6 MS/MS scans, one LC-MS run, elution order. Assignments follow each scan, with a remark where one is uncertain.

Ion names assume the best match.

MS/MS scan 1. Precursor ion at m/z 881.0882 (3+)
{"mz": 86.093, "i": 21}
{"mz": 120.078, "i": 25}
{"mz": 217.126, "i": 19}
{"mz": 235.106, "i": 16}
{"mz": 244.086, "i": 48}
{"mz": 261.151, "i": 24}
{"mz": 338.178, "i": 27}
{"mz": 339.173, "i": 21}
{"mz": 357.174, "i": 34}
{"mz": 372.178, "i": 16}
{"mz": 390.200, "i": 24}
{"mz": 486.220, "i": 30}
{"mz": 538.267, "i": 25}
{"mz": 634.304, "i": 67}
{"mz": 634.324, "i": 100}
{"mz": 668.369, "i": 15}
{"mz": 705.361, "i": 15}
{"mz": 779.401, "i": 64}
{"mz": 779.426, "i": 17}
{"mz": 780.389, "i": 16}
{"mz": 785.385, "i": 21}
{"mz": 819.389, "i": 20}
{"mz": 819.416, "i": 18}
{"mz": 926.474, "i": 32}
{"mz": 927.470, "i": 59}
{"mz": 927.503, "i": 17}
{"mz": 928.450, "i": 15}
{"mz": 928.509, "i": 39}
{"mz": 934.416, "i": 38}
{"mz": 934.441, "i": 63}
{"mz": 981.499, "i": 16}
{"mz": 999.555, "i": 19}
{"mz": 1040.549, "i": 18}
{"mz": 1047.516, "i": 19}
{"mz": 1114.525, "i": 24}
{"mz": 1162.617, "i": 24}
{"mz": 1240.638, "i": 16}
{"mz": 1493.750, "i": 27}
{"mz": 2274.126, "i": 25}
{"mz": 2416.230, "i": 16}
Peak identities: 120.078 = imm(F), 390.200 = y(4), 634.324 = y(6), 705.361 = y(7), 785.385 = b(7), 819.389 = y(8), 934.416 = y(9), 981.499 = b(9)-18, 1047.516 = y(10), 1114.525 = b(10)
Best hit: AQNDDKLTIDFEGFIDNAPFEGGK
Confidence: 0.90
Close rivals: none in contention
Elemental formula: C117H173N29O41; Theoretical neutral mass: 2640.2344 Da; Precursor mass error: +3.2 ppm; Stretches of unproven order: A1-L7, T8-D10, F11-F14, P19-F20, E21-K24

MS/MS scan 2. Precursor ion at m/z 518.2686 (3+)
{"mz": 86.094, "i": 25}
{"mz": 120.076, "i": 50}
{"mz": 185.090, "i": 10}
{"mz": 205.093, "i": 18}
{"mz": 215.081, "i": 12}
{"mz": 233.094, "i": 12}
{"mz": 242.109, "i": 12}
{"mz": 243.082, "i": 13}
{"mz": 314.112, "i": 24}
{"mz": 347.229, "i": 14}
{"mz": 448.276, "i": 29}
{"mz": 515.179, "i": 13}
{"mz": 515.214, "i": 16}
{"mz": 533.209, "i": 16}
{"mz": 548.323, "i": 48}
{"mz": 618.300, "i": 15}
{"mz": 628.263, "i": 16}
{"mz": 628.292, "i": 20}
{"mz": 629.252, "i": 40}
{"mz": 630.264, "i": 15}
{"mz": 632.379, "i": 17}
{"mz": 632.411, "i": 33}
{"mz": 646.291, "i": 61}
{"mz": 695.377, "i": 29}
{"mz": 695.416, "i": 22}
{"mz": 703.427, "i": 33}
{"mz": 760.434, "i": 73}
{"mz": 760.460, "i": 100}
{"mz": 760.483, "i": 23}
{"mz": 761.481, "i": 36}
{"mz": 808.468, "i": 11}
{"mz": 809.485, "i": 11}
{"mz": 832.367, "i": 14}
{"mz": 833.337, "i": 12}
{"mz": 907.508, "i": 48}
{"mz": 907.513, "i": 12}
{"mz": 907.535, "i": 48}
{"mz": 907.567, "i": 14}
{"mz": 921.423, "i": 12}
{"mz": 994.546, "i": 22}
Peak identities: 86.094 = imm(L/I), 233.094 = a(2), 243.082 = b(2)-18, 314.112 = b(3)-18, 347.229 = y(3), 448.276 = y(4), 533.209 = b(5), 618.300 = a(6), 628.292 = b(6)-18, 629.252 = b(6)-17, 632.411 = y(6), 646.291 = b(6), 703.427 = y(7), 760.460 = y(8), 832.367 = b(8)-18, 833.337 = b(8)-17, 907.535 = y(9), 921.423 = b(9)
Best hit: EMASNIFGAIATSLK
Confidence: 0.99
Close rivals: none in contention
Elemental formula: C68H113N17O22S; Theoretical neutral mass: 1551.7967 Da; Precursor mass error: -8.2 ppm; Stretches of unproven order: E1-N5, I10-A11, S13-K15

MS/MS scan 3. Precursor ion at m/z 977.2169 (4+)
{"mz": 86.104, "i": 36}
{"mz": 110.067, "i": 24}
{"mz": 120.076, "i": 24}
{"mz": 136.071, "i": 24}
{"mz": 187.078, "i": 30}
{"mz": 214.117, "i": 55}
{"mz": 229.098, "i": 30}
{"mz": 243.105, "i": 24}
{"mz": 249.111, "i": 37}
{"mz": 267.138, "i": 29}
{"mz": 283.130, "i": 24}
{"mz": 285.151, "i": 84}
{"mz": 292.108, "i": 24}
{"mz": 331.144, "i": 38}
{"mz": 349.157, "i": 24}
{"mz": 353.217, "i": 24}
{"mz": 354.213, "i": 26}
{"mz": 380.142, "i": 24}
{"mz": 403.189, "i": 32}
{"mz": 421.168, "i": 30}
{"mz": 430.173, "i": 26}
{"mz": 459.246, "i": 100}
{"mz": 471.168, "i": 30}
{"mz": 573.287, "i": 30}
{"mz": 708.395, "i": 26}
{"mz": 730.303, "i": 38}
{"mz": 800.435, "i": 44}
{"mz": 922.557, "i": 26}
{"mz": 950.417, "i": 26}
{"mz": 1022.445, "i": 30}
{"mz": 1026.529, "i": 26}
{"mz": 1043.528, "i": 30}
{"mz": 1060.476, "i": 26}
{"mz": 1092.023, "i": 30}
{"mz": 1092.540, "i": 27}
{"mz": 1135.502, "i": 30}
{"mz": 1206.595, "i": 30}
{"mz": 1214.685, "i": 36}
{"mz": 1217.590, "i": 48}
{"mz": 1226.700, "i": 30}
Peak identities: 214.117 = b(2), 267.138 = b(3)-18, 285.151 = b(3), 922.557 = y(8), 1092.023 = y(18)(2+), 1135.502 = b(10)-17, 1214.685 = y(10)
Best hit: VNALYFC[Carbamidomethyl]LGNGGTQDLGENLEC[Carbamidomethyl]EHYEHIVELALK
Confidence: 0.60
Close rivals: none in contention

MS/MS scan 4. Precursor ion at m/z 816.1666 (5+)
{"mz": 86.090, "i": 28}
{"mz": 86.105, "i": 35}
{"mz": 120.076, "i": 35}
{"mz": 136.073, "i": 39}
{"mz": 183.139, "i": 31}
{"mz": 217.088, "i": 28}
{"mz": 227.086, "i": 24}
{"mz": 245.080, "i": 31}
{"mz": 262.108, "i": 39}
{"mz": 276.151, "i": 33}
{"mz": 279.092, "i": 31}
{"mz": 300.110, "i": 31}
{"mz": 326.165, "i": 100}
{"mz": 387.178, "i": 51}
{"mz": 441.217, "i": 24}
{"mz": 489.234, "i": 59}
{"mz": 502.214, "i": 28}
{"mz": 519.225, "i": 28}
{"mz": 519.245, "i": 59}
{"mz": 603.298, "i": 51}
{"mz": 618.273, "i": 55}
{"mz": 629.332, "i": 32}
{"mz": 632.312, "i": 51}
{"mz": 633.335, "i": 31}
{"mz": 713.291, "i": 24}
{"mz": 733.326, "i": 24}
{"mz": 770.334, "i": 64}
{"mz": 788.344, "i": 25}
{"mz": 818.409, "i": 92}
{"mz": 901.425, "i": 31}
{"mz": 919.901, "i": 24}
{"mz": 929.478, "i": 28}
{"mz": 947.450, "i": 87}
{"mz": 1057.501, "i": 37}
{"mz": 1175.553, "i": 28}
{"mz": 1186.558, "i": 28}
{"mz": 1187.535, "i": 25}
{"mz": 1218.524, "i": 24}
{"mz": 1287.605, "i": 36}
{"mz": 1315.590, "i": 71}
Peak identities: 276.151 = y(2), 489.234 = int. PIDY, 502.214 = y(4)-17, 519.245 = y(4), 618.273 = int. PIDYE, 632.312 = y(5), 733.326 = b(6)-17, 818.409 = y(6), 947.450 = y(7), 1175.553 = y(9)
Best hit: FNPIDYESTIPSDFRPIDEEEYEDDLEWLNEEK
Confidence: 0.60
Close rivals: none in contention

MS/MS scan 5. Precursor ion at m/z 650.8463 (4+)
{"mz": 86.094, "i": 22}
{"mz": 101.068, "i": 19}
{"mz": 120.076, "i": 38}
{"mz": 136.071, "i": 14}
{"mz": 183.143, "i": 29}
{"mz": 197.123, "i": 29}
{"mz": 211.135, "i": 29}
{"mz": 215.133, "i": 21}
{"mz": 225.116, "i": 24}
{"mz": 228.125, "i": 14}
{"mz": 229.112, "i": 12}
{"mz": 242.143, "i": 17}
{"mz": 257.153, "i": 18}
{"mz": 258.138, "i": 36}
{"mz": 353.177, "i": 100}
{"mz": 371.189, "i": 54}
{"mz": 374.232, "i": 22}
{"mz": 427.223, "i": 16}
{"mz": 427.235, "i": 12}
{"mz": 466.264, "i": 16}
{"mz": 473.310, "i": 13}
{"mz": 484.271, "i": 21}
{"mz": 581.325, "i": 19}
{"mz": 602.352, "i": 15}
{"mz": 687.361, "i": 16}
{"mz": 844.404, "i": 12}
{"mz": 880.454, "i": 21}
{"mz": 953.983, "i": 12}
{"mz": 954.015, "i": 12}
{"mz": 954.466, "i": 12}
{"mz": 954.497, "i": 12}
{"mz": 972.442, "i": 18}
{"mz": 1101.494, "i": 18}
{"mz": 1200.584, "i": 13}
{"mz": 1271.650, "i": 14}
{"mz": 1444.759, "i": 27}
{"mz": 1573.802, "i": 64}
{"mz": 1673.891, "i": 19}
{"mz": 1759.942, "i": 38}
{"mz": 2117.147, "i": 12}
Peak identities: 86.094 = imm(L/I), 353.177 = b(3)-18, 371.189 = b(3), 466.264 = b(4)-18, 473.310 = y(4), 484.271 = b(4), 581.325 = b(5), 602.352 = y(5), 687.361 = y(11)(2+), 880.454 = y(15)(2+), 953.983 = y(16)(2+), 1444.759 = y(12), 1573.802 = y(13), 2117.147 = y(18)
Best hit: ELQIPLFSVEAIRENMQEVVQK
Confidence: 0.90
Close rivals: none in contention
Elemental formula: C115H190N30O36S; Theoretical neutral mass: 2599.3680 Da; Precursor mass error: -4.6 ppm; Stretches of unproven order: E1-Q3, S8-V9, I12-Q17, V19-K22

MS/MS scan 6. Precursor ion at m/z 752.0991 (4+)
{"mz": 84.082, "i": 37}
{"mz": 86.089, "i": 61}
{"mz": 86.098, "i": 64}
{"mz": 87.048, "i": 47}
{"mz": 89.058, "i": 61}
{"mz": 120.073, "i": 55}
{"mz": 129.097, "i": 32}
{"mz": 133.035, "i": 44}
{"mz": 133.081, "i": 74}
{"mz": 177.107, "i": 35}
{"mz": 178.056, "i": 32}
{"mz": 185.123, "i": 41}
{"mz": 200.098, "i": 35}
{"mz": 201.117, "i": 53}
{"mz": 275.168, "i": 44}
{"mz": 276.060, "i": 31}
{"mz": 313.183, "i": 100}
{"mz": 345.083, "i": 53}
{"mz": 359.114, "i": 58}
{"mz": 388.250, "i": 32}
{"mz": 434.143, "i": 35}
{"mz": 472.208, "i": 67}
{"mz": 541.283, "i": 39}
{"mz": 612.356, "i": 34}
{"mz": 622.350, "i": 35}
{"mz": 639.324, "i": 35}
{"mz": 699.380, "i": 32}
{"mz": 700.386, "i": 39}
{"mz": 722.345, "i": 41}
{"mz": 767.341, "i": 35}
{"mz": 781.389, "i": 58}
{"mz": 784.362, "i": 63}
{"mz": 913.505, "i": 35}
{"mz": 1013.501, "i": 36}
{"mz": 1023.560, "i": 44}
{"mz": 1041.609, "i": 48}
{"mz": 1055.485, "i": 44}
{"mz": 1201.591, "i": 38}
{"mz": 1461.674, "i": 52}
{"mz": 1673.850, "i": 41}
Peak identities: 86.098 = imm(L/I), 275.168 = y(2), 313.183 = b(3), 388.250 = y(3), 612.356 = y(5), 699.380 = y(6), 722.345 = y(12)-18(2+), 767.341 = b(7)-17, 784.362 = y(19)(3+), 913.505 = y(8), 1023.560 = y(9)-18, 1201.591 = y(10), 1461.674 = y(12), 1673.850 = y(14)
Best hit: IAQIDNEIDC[Carbamidomethyl]C[Carbamidomethyl]IVEMC[Carbamidomethyl]QTLSHSLQK
Confidence: 0.90
Close rivals: none in contention
Elemental formula: C123H205N35O44S4; Theoretical neutral mass: 3004.3762 Da; Precursor mass error: -3.0 ppm; Stretches of unproven order: I1-Q3, I4-N6, E7-C11, I12-V13, E14-M15, C16-Q17, T18-L19, H21-S22, Q24-K25

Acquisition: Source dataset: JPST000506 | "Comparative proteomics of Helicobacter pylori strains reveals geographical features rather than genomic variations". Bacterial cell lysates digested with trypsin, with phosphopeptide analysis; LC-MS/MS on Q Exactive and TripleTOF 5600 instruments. Conditions of this sample: organism: Helicobacter pylori. The proteins underwent trypsin digestion.